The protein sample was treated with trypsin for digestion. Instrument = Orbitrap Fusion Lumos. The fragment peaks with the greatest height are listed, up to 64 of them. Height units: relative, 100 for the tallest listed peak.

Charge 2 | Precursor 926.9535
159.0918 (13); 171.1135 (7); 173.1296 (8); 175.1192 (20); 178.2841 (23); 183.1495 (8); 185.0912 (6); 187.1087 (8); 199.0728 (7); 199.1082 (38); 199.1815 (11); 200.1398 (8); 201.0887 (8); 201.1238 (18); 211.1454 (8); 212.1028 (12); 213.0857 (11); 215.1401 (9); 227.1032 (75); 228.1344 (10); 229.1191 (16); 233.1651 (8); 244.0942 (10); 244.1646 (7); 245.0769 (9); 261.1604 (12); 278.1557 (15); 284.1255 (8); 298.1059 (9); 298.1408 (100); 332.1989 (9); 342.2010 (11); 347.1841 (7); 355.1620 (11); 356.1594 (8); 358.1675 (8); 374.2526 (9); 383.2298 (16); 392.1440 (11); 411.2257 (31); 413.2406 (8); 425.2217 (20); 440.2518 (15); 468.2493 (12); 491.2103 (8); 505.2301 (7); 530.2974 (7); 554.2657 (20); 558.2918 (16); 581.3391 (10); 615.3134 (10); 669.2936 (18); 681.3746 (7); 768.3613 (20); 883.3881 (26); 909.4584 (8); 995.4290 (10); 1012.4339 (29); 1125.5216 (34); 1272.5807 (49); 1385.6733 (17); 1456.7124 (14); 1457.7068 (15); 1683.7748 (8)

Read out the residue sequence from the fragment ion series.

The precursor at m/z 926.9535, charge 2+, has a neutral mass of 1851.892 Da.

y ladder as read from the C-terminus, with water plus a proton (19.018) as the base:
y2 278.1557: +259.1379 = a gap that fits K + M (order open)
y3 425.2217: +147.0660 = F
y4 554.2657: +129.0440 = E
y5 669.2936: +115.0279 = D
y6 768.3613: +99.0677 = V
y7 883.3881: +115.0268 = D
y8 1012.4339: +129.0458 = E
y9 1125.5216: +113.0877 = L/I
y10 1272.5807: +147.0591 = F
y11 1385.6733: +113.0926 = L/I
y12 1456.7124: +71.0391 = A
Final y -> MH+: 396.19 = a stretch that the mass alone does not identify

The b series goes from the N-terminus, and its starting value is a proton (1.007):
b2 171.1135: +170.1062 = a gap that fits A + V, or G + L/I (order open)
b(n) 468.2493: +297.1358 = a stretch that the mass alone does not identify
b(n) 581.3391: +113.0898 = L/I

Across the two ladders, b 171.1135 to the complement of y 1456.7124: 226.08 = a gap that fits E + P (order open)

Result: (170.1062 Da)(226.08 Da)ALFLEDVDEF(259.1379 Da), incomplete where a mass is shown. Read L as L or I.

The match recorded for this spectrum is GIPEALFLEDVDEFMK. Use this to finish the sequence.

Gap 170.1062 -> GI (170.106)
Gap 226.08 -> PE (226.095)
Gap 259.1379 -> MK (259.135)
Whole peptide: calculated 1851.896 Da, measured 1851.892.

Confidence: 90%
Interpreted peaks:
171.1135 b2
278.1557 y2
298.1408 internal-PEA
332.1989 internal-ALF
392.1440 internal-DEF
411.2257 internal-IPEA
425.2217 y3
440.2518 a5
468.2493 b5
505.2301 internal-FLED
554.2657 y4
558.2918 internal-PEALF
581.3391 b6
669.2936 y5
768.3613 y6
883.3881 y7
1012.4339 y8
1125.5216 y9
1272.5807 y10
1385.6733 y11
1456.7124 y12
1457.7068 y12 isotope